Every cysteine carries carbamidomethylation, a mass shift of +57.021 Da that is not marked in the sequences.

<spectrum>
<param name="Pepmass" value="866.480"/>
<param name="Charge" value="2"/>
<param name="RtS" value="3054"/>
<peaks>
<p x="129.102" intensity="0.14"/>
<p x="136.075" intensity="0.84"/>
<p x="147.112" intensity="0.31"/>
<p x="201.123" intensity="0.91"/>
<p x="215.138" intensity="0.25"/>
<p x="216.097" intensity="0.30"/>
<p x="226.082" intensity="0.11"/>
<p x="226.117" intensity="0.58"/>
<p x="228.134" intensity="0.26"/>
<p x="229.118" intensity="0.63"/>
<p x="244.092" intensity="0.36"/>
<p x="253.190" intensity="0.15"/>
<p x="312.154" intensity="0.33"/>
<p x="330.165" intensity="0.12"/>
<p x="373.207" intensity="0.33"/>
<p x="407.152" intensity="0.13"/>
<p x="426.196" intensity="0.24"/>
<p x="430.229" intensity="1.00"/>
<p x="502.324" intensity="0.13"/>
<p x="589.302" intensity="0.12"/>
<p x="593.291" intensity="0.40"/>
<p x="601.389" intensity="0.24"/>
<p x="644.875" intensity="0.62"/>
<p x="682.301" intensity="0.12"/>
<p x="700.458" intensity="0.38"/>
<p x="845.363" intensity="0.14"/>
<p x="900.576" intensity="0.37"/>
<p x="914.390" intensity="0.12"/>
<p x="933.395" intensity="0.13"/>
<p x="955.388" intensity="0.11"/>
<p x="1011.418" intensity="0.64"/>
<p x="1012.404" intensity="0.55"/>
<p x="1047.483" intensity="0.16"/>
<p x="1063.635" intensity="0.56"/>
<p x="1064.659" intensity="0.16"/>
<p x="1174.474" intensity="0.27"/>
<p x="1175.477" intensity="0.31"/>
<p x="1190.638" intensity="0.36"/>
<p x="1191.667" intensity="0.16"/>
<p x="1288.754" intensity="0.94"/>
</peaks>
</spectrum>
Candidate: DLTNPQYTVVVEIIK, almost certain
Mods: none
Formula: C79H130N18O25
Share of listed intensity explained: 56%
Order not shown by the fragments: D1-L2, P5-Q6, T8-V9, E12-I14
Explained peaks: 1288.754: y11, 201.123: a2, 136.075: imm Y, 229.118: b2, 644.875: y11^2+, 226.117: int PQ, 1063.635: y9, 700.458: y6, 900.576: y8, 312.154: b3-H2O, 147.112: y1, 216.097: int TN, 215.138: int LT, 426.196: b4-H2O, 601.389: y5, 129.102: y1-H2O, 502.324: y4, 330.165: b3

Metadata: The biological source of the sample is Homo sapiens. Fragmented by HCD.